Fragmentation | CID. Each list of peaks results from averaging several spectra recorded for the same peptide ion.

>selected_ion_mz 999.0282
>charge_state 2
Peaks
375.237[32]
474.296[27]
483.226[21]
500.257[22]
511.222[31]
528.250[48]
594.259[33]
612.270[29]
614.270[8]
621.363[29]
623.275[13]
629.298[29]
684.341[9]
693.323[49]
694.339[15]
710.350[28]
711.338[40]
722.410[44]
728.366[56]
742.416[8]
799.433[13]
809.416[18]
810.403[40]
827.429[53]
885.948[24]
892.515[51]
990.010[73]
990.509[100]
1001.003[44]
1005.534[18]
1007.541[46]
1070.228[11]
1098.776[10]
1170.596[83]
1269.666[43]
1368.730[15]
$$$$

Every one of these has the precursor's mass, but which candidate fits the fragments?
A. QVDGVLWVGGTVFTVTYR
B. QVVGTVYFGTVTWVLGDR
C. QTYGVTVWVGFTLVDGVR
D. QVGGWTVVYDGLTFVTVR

Selected: D, QVGGWTVVYDGLTFVTVR.

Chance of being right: 99%
Marked peaks:
  375.237 y3 +TVR
  474.296 y4 +V
  621.363 y5 +F
  722.410 y6 +T
  892.515 y8 +GL
  1007.541 y9 +D
  1170.596 y10 +Y
  1269.666 y11 +V
  1368.730 y12 +V
  528.250 b5
  629.298 b6 +T
  728.366 b7 +V
  827.429 b8 +V
  511.222 b5-17
  612.270 b6-17
  710.350 b7-18
  711.338 b7-17
  809.416 b8-18
  810.403 b8-17
  500.257 a5
  799.433 a8
  990.010 p-18(2+)
  990.509 p-18(2+) isotope